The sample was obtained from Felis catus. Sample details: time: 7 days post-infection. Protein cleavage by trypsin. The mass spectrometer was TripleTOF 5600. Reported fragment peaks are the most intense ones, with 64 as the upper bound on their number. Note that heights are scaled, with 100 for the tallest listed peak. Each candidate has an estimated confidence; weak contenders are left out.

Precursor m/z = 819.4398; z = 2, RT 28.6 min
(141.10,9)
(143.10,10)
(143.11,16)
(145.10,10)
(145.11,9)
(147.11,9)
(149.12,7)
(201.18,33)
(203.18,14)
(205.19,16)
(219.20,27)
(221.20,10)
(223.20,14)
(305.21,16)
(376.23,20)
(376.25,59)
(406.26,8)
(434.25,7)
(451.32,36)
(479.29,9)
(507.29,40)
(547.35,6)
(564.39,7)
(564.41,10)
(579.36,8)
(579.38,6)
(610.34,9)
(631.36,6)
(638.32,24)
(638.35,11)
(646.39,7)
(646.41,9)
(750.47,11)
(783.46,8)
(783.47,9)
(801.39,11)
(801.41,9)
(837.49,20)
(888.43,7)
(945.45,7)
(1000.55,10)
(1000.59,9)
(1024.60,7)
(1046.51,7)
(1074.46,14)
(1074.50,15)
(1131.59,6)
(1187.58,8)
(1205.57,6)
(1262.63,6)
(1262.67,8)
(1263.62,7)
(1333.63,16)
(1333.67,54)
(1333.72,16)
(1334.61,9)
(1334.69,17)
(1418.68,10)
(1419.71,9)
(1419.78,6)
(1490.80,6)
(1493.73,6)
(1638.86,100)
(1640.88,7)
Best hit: [iTRAQ8plex]-AMMYSGELK[iTRAQ8plex]
Est. probability: 0.99
Theoretical neutral mass: 1636.8778 Da; Precursor mass error: -7.8 ppm; Intensity explained: 33%; Bonds covered: 8 of 8; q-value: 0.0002; Protein: Inosine-5'-monophosphate dehydrogenase (IMPDH2, A0ABI8ASS7); Protein positions: 505-513; Species: Felis catus; Order not fixed by the main ion series: none
Assignments: intact tag at 305.21, b1 at 376.25, y1 at 451.32, a2 at 479.29, b2 at 507.29, y2 at 564.41, a3 at 610.34, b3 at 638.32, y4 at 750.47, b4 at 801.39, y5 at 837.49, b5 at 888.43, b6 at 945.45, y6 at 1000.55, b7 at 1074.50, y7 at 1131.59, b8 at 1187.58, y8 at 1262.63